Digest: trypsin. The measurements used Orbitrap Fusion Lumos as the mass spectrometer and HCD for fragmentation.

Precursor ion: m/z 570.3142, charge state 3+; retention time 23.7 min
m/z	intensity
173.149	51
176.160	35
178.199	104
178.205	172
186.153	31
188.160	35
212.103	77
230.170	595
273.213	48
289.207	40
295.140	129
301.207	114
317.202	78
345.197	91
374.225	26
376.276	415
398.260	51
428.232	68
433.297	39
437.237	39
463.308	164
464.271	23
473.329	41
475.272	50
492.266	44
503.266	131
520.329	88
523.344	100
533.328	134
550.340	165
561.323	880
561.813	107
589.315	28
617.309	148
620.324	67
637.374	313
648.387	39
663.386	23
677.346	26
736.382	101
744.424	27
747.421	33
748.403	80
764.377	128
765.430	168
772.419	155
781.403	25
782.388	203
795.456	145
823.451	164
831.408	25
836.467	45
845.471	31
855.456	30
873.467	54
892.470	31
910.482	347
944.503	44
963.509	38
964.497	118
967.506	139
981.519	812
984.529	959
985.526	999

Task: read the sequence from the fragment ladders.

Precursor m/z = 570.3142, charge = 3+, neutral mass = 1707.921 Da.

Beginning at water plus a proton (19.018), read the y ions from the C-terminus:
y1 376.276: +357.258 = K(+229.16)
y2 463.308: +87.032 = S
y3 550.340: +87.032 = S
y4 637.374: +87.034 = S
y5 765.430: +128.056 = Q
y6 836.467: +71.037 = A
Step from the final y ion to the whole peptide (MH+): 872.46 = a stretch that the mass alone does not identify

With a proton (1.007) as the starting point, the b ladder from the N-terminus reads:
b1 301.207: +300.200 = A with the terminal +229.16
b2 398.260: +97.053 = P
b3 561.323: +163.063 = Y
b5 772.419: +211.096 = a gap that may be N + P (this step gives no order)
b6 873.467: +101.048 = T
b7 944.503: +71.036 = A

From these steps alone: [TMT6plex]-APY(211.096 Da)TAQSSSK[TMT6plex].

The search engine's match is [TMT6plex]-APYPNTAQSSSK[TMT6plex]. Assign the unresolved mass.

The gap of 211.096 is PN, calculated 211.096.
The peptide's calculated mass is 1707.920 Da.

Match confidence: high
Peak identities:
tag ion	230.17
a1	273.21
b1	301.21
y1	376.28
b2	398.26
y2	463.31
a3	533.33
y3	550.34
b3	561.32
y4	637.37
a5	744.42
y5-H2O	747.42
y5-NH3	748.40
y5	765.43
b5	772.42
y6	836.47
a6	845.47
b6-H2O	855.46
b6	873.47
b7	944.50